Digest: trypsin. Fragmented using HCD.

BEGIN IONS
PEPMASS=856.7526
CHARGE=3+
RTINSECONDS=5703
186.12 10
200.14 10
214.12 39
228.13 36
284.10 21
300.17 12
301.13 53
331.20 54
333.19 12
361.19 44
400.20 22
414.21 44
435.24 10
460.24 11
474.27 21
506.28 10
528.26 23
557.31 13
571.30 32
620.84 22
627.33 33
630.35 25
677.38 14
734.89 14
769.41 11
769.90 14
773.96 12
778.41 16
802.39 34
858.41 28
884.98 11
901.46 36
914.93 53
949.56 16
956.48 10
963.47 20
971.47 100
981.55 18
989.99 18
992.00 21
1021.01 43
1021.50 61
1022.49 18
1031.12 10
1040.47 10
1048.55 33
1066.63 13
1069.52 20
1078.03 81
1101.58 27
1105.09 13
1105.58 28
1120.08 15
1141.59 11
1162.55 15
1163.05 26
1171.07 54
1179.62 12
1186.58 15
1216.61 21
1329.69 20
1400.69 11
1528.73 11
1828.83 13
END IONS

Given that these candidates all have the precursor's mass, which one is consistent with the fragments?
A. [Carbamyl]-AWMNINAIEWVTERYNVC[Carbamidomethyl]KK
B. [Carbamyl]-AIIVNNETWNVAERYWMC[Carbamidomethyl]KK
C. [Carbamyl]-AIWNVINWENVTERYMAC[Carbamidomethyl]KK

Choice C, [Carbamyl]-AIWNVINWENVTERYMAC[Carbamidomethyl]KK. Number of matched b and y ions: 2 for A, 3 for B and 15 for C.

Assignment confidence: 0.99
What each peak is:
200.14  a2
228.13  b2
400.20  int(WNV)
414.21  b3
435.24  y3
506.28  y4
528.26  b4
627.33  b5
914.93  y14²⁺
956.48  y7
971.47  y15²⁺
1021.01  y16²⁺
1021.50  y16²⁺ iso1
1069.52  y17-NH3²⁺
1078.03  y17²⁺
1162.55  y18-NH3²⁺
1163.05  y18-NH3²⁺ iso1
1171.07  y18²⁺
1186.58  y9
1528.73  y12
1828.83  y14